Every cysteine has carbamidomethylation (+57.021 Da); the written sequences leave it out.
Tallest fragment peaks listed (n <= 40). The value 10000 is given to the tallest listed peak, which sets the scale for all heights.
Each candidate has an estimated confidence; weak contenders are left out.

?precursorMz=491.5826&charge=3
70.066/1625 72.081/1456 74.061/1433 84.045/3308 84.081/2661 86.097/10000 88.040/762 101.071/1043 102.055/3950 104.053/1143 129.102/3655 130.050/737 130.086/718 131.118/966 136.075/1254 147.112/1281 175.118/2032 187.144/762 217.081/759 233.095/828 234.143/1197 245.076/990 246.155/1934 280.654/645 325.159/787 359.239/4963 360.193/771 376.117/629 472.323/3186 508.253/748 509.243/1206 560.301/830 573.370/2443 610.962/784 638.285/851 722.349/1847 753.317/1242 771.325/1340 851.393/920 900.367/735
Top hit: EGRPSEDETLIAR (very strong, 99%)
Molecular formula: C60H101N19O24 | Calculated mass: 1471.7267 Da | Precursor mass error: -0.5 ppm | Backbone bonds with an ion: 6 of 12 | Neutral mass: 1471.726 Da
Peak annotations: 175.118 (y1) | 246.155 (y2) | 359.239 (y3) | 472.323 (y4) | 573.370 (y5) | 771.325 (b7) | 900.367 (b8) | 508.253 (y9-H2O++) | 325.159 (b3-H2O) | 509.243 (b5-H2O) | 638.285 (b6-H2O) | 753.317 (b7-H2O) | 102.055 (a1) | 217.081 (internal-SE) | 245.076 (internal-ED) | 70.066 (Imm-P) | 74.061 (Imm-T) | 84.045 (Imm-E-H2O) | 86.097 (Imm-L/I) | 88.040 (Imm-D)

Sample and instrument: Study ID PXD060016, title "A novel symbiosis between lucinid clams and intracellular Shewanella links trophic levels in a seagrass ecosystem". Sample details: organism: Loripes orbiculatus with symbionts (Candidatus Thiodiazotropha taylori, Shewanella sp.); material: gill tissue; setting: intertidal seagrass sediment. Enzyme used for proteolysis: trypsin. Spectra were acquired by HCD fragmentation; the instrument was Q Exactive HF.